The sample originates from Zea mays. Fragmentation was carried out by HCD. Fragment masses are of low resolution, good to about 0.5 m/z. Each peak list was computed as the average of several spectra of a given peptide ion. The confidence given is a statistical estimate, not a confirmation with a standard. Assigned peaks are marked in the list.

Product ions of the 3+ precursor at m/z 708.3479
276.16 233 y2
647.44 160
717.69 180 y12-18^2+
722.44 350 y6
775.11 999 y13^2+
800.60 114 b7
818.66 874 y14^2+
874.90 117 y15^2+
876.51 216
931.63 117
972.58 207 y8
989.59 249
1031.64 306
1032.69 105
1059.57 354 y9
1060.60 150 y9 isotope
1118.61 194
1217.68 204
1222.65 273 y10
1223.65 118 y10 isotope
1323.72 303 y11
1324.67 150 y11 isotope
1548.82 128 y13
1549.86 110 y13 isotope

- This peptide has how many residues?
  Residues: 18.

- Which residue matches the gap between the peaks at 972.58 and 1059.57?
  Observed difference: 86.99. Matching residue: serine (S). Residue mass: 87.03.

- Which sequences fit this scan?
  FVQISPQTYSHLTESEEK
Certainty: 0.99